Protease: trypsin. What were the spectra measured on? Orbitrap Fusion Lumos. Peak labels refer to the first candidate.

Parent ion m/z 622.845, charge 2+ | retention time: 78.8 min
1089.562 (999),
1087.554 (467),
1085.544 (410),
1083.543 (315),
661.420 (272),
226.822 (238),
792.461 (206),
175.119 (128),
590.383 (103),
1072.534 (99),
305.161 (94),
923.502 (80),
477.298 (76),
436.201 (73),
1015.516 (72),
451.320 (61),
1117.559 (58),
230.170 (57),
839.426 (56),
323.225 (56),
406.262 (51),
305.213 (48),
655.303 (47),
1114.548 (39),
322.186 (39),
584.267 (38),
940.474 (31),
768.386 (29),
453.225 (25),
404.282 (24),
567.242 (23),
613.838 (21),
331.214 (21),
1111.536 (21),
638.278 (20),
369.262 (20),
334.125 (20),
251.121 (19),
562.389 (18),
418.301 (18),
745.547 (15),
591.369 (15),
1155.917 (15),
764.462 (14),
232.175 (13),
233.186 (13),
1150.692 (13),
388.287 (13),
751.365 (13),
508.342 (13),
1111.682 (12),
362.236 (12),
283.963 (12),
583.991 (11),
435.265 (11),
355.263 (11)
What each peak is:
b4	661.420
b5	792.461
y1	175.119
b3	590.383
y2-17	305.161
b6	923.502
b2	477.298
y3-17	436.201
y7	839.426
b1	406.262
tag ion	305.213
y5	655.303
y2	322.186
y4	584.267
y6	768.386
y3	453.225
y4-17	567.242
precursor-18(2+)	613.838
y5-17	638.278
internal AMM	334.125
a3	562.389
a5	764.462
y6-17	751.365
Candidate: (tmtpro)-TAIAMMFR (confidence 0.99)
Chemical formula: C49[13C]7H94N12[15N]2O13S2; Share of listed intensity explained: 32%